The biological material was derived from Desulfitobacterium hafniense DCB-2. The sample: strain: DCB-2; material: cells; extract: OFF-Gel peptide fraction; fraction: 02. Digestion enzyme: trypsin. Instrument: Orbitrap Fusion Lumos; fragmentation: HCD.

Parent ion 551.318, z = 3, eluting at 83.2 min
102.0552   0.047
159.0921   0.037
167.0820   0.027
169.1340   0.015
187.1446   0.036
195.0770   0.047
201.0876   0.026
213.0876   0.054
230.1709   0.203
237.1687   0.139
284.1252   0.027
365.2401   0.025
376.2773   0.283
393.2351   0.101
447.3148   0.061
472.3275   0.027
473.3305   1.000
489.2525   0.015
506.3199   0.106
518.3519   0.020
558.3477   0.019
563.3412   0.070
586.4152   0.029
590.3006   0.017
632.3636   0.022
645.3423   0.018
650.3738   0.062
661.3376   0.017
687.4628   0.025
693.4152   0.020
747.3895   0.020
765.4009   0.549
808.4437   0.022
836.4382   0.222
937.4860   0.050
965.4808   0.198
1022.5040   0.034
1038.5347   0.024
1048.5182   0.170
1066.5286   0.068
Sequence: (+229.16)-YLGSDAETLPK(+229.16) (0.99)
Modifications: a TMT 6/10/11-plex tag on the N-terminus and a TMT 6/10/11-plex tag on K11 | Formula: C69[13C]8H124N14[15N]2O23 | Bond coverage: 10 of 10 | Source protein: Transcription-repair-coupling factor (mfd, B8FZB7) | Position in protein: 578-588 | Residues whose order the peaks leave open: none
Peak identities: [(102.0552, "imm. E"), (201.0876, "int(AE)"), (230.1709, "intact tag"), (237.1687, "y2^2"), (365.2401, "a1"), (376.2773, "y1"), (393.2351, "b1"), (473.3305, "y2"), (506.3199, "b2"), (563.3412, "b3"), (586.4152, "y3"), (632.3636, "b4-18"), (650.3738, "b4"), (687.4628, "y4"), (747.3895, "b5-18"), (765.4009, "b5"), (808.4437, "a6"), (836.4382, "b6"), (937.4860, "a7"), (965.4808, "b7"), (1038.5347, "a8"), (1048.5182, "b8-18"), (1066.5286, "b8")]